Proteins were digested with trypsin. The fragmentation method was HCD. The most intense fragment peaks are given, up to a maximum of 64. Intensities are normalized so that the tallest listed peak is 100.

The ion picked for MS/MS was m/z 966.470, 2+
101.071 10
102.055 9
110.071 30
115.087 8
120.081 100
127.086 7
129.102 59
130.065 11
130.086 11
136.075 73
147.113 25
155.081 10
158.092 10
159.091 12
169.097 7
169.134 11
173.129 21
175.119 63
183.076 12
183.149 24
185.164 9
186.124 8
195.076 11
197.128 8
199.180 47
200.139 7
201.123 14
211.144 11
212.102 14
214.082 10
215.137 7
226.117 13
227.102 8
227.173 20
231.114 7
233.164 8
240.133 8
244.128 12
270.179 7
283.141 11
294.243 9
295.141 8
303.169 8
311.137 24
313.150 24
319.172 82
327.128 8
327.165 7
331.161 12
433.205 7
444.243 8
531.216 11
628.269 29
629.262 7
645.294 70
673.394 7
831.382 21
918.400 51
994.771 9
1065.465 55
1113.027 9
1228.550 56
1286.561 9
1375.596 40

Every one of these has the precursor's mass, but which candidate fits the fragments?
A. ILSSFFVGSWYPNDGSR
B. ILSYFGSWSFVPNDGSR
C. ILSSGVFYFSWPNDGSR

C; ILSSGVFYFSWPNDGSR. Matched fragment ions of the b and y series: 4 for A, 4 for B and 9 for C.

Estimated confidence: 0.99
What each peak is:
* 175.119 = y1
* 319.172 = y3
* 645.294 = y6
* 831.382 = y7
* 918.400 = y8
* 1065.465 = y9
* 1228.550 = y10
* 1375.596 = y11
* 227.173 = b2
* 158.092 = y1-NH3
* 531.216 = y5-NH3
* 628.269 = y6-NH3
* 199.180 = a2
* 173.129 = LS-CO internal
* 201.123 = LS internal
* 212.102 = PN internal
* 226.117 = SGV-H2O internal
* 244.128 = SGV internal
* 283.141 = FY-CO internal
* 311.137 = FY internal
* 327.128 = PND internal
* 331.161 = SSGV internal
* 120.081 = imm. F
* 136.075 = imm. Y
* 159.091 = imm. W